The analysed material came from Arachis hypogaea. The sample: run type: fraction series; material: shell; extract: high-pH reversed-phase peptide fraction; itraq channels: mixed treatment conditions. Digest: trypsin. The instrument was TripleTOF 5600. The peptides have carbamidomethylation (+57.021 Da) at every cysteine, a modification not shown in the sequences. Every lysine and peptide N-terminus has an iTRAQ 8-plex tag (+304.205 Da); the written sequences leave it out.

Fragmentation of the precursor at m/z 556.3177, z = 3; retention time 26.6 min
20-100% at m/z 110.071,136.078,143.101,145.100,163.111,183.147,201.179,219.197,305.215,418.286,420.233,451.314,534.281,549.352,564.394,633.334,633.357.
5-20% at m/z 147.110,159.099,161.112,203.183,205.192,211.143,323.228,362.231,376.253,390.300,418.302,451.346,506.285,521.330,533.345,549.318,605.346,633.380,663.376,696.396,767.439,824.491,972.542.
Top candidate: DNVPLEMLK
Confidence in the match: high
Next best: -
PTMs: only the fixed ones
Formula: C60[13C]14H127N17[15N]2O21S
Bond coverage: 7 of 8
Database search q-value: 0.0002
Precursor neutral mass: 1665.931 Da
Stretches of unproven order: P4-L5
Annotation: 305.215 = cleaved tag, 420.233 = b1, 451.314 = y1, 506.285 = a2, 534.281 = b2, 564.394 = y2, 605.346 = a3, 633.357 = b3, 824.491 = y4, 972.542 = b6